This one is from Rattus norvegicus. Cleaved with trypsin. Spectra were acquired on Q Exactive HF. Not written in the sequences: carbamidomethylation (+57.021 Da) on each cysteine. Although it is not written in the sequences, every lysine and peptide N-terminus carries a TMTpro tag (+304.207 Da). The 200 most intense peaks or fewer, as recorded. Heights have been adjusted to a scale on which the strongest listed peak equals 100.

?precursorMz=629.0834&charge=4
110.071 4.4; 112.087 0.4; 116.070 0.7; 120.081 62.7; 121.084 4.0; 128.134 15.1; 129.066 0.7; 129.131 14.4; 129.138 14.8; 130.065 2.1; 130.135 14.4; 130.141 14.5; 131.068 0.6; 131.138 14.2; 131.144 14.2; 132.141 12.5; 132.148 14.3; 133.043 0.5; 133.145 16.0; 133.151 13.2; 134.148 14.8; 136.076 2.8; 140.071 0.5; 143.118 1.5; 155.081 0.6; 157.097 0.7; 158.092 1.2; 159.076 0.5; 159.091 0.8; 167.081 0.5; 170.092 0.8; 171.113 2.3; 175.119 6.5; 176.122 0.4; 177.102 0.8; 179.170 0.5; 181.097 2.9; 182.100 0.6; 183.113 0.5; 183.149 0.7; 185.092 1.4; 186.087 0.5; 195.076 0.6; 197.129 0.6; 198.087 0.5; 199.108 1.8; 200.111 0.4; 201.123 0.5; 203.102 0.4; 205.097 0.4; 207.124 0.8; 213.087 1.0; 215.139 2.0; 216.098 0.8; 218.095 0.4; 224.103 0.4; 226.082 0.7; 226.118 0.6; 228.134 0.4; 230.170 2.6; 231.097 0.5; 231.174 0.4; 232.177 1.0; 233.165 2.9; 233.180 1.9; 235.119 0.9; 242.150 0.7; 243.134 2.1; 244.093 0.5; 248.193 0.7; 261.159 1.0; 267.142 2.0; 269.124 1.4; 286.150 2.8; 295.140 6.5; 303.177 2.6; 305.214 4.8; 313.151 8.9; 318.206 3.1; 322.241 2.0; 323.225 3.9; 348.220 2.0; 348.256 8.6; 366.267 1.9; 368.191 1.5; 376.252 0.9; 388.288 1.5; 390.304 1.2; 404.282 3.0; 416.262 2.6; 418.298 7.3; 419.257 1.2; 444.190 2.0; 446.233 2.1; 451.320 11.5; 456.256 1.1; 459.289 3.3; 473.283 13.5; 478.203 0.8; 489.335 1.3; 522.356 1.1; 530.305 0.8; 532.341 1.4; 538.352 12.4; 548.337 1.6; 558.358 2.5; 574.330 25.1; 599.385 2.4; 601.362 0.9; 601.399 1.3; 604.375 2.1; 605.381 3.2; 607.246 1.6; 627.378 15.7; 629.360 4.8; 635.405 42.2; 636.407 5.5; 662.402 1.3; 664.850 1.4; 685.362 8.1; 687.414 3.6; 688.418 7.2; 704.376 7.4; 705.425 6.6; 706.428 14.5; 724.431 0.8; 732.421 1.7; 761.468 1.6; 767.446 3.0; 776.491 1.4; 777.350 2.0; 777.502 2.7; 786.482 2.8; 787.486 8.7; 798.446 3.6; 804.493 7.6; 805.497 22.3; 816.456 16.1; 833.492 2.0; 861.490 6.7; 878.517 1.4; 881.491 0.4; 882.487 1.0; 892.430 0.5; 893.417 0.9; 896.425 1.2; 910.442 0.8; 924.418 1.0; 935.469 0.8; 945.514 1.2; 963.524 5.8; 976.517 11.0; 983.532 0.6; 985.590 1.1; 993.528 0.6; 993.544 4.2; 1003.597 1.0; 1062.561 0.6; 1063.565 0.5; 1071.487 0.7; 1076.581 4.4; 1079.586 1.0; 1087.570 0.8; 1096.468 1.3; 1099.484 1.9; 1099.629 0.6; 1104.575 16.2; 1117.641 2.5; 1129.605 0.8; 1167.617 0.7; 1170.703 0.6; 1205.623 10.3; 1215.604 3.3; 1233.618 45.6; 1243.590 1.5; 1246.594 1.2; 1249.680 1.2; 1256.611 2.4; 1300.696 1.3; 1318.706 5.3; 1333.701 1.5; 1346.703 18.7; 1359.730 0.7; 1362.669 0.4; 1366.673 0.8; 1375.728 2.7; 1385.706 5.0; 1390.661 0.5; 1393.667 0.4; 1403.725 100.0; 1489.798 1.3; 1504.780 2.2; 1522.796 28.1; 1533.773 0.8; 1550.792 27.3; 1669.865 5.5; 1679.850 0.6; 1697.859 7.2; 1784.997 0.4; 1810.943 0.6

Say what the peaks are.
immonium H 110.071; immonium R-NH3 112.087; immonium F 120.081; immonium F iso1 121.084; tag reporter 128.134; tag reporter 129.131; tag reporter 129.138; tag reporter 130.135; tag reporter 130.141; tag reporter 131.138; tag reporter 131.144; tag reporter 132.141; tag reporter 132.148; tag reporter 133.145; tag reporter 133.151; tag reporter 134.148; internal-LG-CO 143.118; internal-GP 155.081; y1-NH3 158.092; internal-TG 159.076; internal-LG 171.113; y1 175.119; y1 iso1 176.122; internal-GF-CO 177.102; internal-ET-CO 203.102; internal-GF 205.097; internal-PH-CO 207.124; internal-ET-H2O 213.087; internal-EL-CO 215.139; internal-DQ-CO 216.098; internal-GPA 226.118; internal-ET 231.097; internal-FL-CO 233.165; internal-PH 235.119; internal-LQ 242.150; internal-EL 243.134; internal-DQ 244.093; internal-FL 261.159; y2-NH3 286.150; y2 303.177; tag ion 305.214; y3 416.262; y4-NH3 456.256; b2 459.289; y4 473.283; internal-PHDQ 478.203; y5 574.330; a4 599.385; internal-PHDQE 607.246; b4 627.378; b10-H2O++ 664.850; y6-H2O 685.362; b5 724.431; y7-H2O 798.446; y7 816.456; a6 833.492; b6 861.490; y8-H2O 945.514; y8 963.524; b7 976.517; a8 1076.581; b8 1104.575; y10 1167.617; a9 1205.623; b9-H2O 1215.604; b9 1233.618; a10 1318.706; b10 1346.703; a11 1375.728; b11-H2O 1385.706; b11 1403.725; a12 1522.796; b12-NH3 1533.773; b12 1550.792; a13 1669.865; b13-H2O 1679.850; b13 1697.859; b14 1810.943

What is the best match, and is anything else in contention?
PGPAPHDQELGFFLETGLQR
How sure: confident

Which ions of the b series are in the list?
b2, b4, b5, b6, b7, b8, b9, b10, b11, b12, b13 and b14.

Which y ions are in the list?
y1, y2, y3, y4, y5, y7, y8 and y10.

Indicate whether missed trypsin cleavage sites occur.
Zero.